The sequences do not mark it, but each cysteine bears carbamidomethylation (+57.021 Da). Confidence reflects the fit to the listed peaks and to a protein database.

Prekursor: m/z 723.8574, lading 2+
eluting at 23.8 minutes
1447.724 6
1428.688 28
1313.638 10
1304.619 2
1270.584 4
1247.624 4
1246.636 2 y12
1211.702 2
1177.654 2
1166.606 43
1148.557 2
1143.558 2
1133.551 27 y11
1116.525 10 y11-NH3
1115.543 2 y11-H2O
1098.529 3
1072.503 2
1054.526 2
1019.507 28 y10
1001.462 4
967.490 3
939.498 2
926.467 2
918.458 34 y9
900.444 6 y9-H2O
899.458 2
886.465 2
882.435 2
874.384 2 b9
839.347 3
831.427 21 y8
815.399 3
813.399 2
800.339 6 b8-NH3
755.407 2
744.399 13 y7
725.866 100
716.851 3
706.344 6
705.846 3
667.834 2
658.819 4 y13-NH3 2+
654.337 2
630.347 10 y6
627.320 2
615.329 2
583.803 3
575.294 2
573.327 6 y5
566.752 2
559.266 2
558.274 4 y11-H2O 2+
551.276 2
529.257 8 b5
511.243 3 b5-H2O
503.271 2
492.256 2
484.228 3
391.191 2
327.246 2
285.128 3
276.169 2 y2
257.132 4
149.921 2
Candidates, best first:
1. (+42.01)-ASLNTSSNGPSITR [high, 99%]
Modifications: acetylation on the N-terminus | Monoisotopic mass: 1445.7110 Da | Precursor mass error: -7.5 ppm | Explained intensity: 39% | Bonds covered: 9 of 13 | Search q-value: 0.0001 | Organism: Periconia digitata | Neutral mass: 1445.700 Da

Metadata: Biological source: Periconia digitata. Recorded for this sample: strain: Y3 (CNCM I-4278); material: mycelium. The proteins underwent trypsin digestion. The experiment used timsTOF Pro as its mass spectrometer.